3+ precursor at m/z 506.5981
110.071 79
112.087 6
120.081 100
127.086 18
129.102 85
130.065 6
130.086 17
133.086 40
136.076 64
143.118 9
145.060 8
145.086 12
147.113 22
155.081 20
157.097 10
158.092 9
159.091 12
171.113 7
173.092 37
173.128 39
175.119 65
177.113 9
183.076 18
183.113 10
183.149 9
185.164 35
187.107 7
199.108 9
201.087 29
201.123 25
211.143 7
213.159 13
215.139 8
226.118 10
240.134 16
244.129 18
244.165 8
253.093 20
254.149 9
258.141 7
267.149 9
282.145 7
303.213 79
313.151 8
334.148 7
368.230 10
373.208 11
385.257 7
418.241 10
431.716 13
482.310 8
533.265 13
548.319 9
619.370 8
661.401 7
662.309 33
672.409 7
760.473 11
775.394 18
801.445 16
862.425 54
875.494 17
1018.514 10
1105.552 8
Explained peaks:
175.12	y1+
303.21	y2+
418.24	y3+
533.27	y4+
662.31	y5+
775.39	y6+
862.43	y7+
431.72	y7++
1018.51	y9+
1105.55	y10+
201.09	b2+
158.09	y1-NH3+
183.08	b2-H2O+
282.15	b3-H2O+
173.09	a2+
226.12	int(SGV-H2O)
244.13	int(SGV)
112.09	immonium R-NH3
Best hit: EAVLSGVSLEDDKR 99%
Formula: C63H108N18O25 | Calculated monoisotopic mass: 1516.7733 Da | Explained intensity: 33% | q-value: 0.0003 | Observed mass: 1516.772 Da | Order taken from the database: E1-A2, V3-L4, G6-V7
Probably co-isolated: HDVLYPIR/2 at m/z 506.78, with b2+ 253.09, y3+ 385.26, y4+ 548.32, y5+ 661.40, y6+ 760.47, y7+ 875.49

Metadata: Proteins were subjected to digestion with trypsin. Fragmented by HCD.